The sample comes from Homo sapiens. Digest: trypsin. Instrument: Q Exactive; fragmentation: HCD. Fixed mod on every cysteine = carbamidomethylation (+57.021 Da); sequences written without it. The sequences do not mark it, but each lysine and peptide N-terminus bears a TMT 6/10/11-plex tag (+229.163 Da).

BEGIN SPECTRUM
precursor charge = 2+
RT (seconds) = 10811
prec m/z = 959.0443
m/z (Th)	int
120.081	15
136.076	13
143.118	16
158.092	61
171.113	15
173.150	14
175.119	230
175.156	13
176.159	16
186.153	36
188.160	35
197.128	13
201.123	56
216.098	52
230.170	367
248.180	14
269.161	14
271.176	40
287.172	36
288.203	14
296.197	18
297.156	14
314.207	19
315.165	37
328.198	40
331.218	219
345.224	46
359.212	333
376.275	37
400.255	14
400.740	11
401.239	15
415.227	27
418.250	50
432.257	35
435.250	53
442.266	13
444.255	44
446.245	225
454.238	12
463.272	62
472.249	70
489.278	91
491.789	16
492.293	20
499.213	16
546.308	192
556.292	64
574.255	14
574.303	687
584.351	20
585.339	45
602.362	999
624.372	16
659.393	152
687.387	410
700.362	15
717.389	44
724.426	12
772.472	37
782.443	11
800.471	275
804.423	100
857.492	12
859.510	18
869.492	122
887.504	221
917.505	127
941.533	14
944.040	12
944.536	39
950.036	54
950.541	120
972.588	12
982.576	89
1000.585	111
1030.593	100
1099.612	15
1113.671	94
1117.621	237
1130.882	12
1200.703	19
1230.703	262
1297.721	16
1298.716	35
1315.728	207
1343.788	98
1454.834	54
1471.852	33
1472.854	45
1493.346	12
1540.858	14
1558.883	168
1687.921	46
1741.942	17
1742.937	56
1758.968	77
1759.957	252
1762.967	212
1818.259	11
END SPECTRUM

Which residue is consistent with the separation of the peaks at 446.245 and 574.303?
The two peaks differ by 128.058; this matches glutamine (Q), residue mass 128.059.

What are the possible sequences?
ESQILSLLSDIGSGIR
Assignment confidence: near certain
Not ruled out: none in contention

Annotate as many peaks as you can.
y1 175.119; y2 288.203; y3 345.224; y4 432.257; y5 489.278; y6 602.362; y7 717.389; y8 804.423; y9 917.505; y10 1030.593; y11 1117.621; y12 1230.703; y13 1343.788; y14 1471.852; y15 1558.883; b1 359.212; b2 446.245; b3 574.303; b4 687.387; b5 800.471; b6 887.504; b7 1000.585; b8 1113.671; b9 1200.703; b10 1315.728; y1-NH3 158.092; y2-NH3 271.176; y3-NH3 328.198; y4-NH3 415.227; y5-NH3 472.249; y6-H2O 584.351; y6-NH3 585.339; y7-NH3 700.362; y11-H2O 1099.612; y15-H2O 1540.858; b3-H2O 556.292; b6-H2O 869.492; b7-H2O 982.576; b10-H2O 1297.721; a1 331.218; a2 418.250; a3 546.308; a4 659.393; a5 772.472; a6 859.510; a7 972.588; p-H2O²⁺ 950.036; p-NH3²⁺ 950.541; internal-IG-CO 143.118; internal-IG 171.113; internal-LS 201.123; internal-SQ 216.098; internal-ILS-H2O 296.197; internal-ILS 314.207; internal-IGSG 315.165; internal-SLLS 401.239; internal-SQIL 442.266; tag ion 230.170; y14 M+1 1472.854